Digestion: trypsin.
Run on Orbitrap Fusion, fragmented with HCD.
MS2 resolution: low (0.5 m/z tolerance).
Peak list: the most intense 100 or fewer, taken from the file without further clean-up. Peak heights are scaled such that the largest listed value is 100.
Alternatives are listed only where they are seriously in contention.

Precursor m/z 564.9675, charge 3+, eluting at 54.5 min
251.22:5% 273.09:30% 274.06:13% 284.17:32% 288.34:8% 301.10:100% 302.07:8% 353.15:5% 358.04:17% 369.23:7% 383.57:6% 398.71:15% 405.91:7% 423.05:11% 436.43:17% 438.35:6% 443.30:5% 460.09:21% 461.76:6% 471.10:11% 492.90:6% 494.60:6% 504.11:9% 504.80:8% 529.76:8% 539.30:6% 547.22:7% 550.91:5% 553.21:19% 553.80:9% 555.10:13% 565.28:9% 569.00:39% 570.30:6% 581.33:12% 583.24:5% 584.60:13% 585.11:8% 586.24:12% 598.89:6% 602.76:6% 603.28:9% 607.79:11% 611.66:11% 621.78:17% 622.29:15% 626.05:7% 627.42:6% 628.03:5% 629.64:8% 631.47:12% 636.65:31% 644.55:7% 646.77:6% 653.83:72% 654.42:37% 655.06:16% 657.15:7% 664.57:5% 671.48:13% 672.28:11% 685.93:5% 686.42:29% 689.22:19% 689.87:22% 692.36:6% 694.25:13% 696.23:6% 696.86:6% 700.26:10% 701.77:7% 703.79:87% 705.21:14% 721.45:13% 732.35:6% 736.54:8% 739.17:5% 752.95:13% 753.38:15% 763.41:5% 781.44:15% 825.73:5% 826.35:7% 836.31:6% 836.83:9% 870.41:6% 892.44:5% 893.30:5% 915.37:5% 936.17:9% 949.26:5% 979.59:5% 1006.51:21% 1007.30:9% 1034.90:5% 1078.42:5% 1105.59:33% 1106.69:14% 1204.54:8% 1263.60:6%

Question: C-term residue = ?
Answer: Leucine or isoleucine, i.e. L/I.

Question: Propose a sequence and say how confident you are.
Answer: YHGLDKPGMHIGVVGL
Assignment confidence: confident, 99%

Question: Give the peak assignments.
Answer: 288.34 (y3), 979.59 (y10), 696.86 (y14(2+)), 301.10 (b2), 471.10 (b4), 586.24 (b5), 569.00 (b10(2+)), 653.83 (b12(2+)), 436.43 (b12(3+)), 703.79 (b13(2+)), 753.38 (b14(2+)), 781.44 (b15(2+)), 369.23 (y4-18), 273.09 (a2), 358.04 (b3 or b6(2+)), 694.25 (y7 or b13-18(2+))